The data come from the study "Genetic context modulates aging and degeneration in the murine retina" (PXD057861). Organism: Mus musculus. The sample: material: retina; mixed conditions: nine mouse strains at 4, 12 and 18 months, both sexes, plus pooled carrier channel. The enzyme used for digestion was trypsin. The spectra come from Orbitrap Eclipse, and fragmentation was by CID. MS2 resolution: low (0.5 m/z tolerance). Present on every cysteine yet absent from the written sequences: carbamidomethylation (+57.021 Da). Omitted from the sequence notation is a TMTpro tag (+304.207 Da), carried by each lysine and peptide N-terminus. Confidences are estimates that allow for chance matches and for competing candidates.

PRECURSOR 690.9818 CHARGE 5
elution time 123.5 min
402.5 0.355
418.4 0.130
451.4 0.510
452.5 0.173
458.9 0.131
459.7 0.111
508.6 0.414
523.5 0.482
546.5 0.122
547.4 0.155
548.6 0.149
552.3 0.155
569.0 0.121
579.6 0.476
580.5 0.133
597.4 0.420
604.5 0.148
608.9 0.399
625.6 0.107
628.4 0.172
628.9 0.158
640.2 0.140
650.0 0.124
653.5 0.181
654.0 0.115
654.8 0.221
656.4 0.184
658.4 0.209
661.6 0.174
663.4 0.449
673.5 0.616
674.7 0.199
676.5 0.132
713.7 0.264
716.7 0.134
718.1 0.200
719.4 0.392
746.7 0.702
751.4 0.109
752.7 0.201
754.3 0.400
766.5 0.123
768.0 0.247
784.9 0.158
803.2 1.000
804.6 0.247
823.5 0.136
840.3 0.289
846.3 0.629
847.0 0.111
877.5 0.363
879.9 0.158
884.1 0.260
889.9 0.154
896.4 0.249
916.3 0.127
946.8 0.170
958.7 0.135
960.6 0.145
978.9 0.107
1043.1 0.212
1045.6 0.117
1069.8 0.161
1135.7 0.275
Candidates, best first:
- LQQELEFLEVQEEYIKDEQK, probability 99%
Theoretical neutral mass: 3449.8752 Da
Precursor error: -0.7 ppm
Backbone bonds with an ion: 10 of 19
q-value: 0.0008
Order not fixed by the main ion series: Q3-L5, F7-E9, V10-E12, Y14-K16, D17-E18
Assigned peaks:
* 803.2 = y14^3
* 846.3 = y15^3
* 673.5 = y11^3
* 451.4 = y1
* 579.6 = y2
* 896.4 = b12^2
* 656.4 = b3-H2O
* 452.5 = y1 13C
* 960.6 = b13^2
* 823.5 = y4
* 580.5 = y2 13C
* 418.4 = b1
* 546.5 = b2
* 1045.6 = b6